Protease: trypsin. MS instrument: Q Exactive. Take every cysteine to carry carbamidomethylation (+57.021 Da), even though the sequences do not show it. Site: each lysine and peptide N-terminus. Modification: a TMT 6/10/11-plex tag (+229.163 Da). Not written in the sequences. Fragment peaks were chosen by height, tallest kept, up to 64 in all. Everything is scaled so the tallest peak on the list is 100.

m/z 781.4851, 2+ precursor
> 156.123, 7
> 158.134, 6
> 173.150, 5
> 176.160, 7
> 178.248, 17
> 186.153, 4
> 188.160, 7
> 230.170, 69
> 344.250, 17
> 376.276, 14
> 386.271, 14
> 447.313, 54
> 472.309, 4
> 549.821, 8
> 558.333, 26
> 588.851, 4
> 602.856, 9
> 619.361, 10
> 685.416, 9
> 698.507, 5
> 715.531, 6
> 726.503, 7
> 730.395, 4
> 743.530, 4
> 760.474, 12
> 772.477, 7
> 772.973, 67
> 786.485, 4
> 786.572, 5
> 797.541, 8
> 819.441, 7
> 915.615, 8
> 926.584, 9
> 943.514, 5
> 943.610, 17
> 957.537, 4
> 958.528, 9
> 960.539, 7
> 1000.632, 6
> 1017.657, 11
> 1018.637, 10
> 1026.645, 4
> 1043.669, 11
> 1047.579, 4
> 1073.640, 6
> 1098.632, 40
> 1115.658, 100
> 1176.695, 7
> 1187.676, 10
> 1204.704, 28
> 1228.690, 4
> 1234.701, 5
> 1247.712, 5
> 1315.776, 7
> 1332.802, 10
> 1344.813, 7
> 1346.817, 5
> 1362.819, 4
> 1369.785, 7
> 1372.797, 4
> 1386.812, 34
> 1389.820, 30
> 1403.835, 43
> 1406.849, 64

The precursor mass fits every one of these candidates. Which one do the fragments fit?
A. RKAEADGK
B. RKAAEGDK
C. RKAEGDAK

Best fit: C
The matched b and y ions number 9 for A, 6 for B and 13 for C.

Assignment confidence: 99%
Fragment assignments:
mz,ion
230.170,tag ion
376.276,y1
386.271,b1
447.313,y2
472.309,b4^2+
549.821,b6-NH3^2+
558.333,b6^2+
588.851,y7^2+
619.361,y4
715.531,a2
726.503,b2-NH3
730.395,y5-H2O
743.530,b2
772.477,parent-H2O^2+
772.973,parent-NH3^2+
786.572,a3
797.541,b3-NH3
819.441,y6
915.615,a4
926.584,b4-NH3
943.610,b4
1000.632,b5
1098.632,b6-NH3
1115.658,b6
1176.695,y7